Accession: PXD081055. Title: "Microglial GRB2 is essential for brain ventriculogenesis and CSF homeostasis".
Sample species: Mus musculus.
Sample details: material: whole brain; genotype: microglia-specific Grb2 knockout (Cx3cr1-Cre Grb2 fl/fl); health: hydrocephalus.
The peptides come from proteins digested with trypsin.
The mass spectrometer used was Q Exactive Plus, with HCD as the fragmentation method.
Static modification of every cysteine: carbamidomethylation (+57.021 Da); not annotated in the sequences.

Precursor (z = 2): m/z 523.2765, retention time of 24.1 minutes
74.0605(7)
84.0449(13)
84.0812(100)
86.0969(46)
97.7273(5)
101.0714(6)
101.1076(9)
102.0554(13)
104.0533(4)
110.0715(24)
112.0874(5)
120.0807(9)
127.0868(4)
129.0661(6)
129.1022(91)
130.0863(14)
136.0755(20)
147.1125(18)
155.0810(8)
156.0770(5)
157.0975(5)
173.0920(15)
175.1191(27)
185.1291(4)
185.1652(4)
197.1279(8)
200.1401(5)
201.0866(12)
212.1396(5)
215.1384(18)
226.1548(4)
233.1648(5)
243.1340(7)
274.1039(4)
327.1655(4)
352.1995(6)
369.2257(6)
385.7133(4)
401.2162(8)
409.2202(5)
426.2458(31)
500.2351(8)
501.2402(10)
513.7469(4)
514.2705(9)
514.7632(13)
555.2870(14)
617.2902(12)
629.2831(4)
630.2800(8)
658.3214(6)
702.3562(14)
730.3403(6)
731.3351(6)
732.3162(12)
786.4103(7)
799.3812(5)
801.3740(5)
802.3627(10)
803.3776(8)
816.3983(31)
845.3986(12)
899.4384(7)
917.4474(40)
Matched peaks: 84.0812: Imm-K-NH3; 917.4474: y8; 816.3983: y7; 426.2458: y4; 175.1191: y1; 702.3562: y6; 555.2870: y5; 514.7632: precursor-NH3²⁺; 84.0449: Imm-E-H2O; 102.0554: Imm-E; 514.2705: precursor-H2O²⁺; 120.0807: Imm-F; 101.1076: a1; 899.4384: y8-H2O; 74.0605: Imm-T; 369.2257: y3; 352.1995: y3-NH3; 409.2202: y4-NH3; 112.0874: Imm-R-NH3; 212.1396: b2-H2O; 327.1655: b3-NH3
Shortlist: {"KTNFEGPPR": "very strong"}
Modified residues: none | Molecular formula: C46H72N14O14 | Mass error: +3.1 ppm | Cleavages seen: 7 of 8 | Organism: Mus musculus | Neutral mass: 1044.538 Da | Residues whose order the peaks leave open: none